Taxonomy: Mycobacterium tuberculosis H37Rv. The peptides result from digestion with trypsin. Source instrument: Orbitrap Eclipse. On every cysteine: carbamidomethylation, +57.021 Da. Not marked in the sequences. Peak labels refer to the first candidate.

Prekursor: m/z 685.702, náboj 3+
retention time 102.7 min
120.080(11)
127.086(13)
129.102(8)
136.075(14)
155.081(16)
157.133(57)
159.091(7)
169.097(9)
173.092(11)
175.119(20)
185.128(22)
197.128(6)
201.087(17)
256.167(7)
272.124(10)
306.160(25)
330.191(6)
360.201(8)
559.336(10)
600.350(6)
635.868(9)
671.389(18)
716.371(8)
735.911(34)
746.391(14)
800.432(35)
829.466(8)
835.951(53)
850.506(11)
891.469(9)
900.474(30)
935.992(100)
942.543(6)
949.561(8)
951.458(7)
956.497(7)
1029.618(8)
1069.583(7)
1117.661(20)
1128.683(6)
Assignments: 175.119 y1 +R, 306.160 y2 +M, 746.391 y6, 600.350 y10 2+, 635.868 y11 2+ +A, 671.389 y12 2+ +A, 735.911 y13 2+ +E, 800.432 y14 2+ +E, 835.951 y15 2+ +A, 900.474 y16 2+ +E, 935.992 y17 2+ +A, 185.128 b2 +AI, 256.167 b3 +A, 956.497 y8-NH3, 1069.583 y9-NH3, 891.469 y16-H2O 2+, 157.133 a2, 173.092 AE-CO internal, 201.087 AE internal, 272.124 AEA internal
Best hit: AIAEAEEAALLARPTIEMR
Posterior probability: 99%
PTMs: none | Chemical formula: C88H151N25O29S | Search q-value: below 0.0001 | Measured neutral mass: 2054.084 Da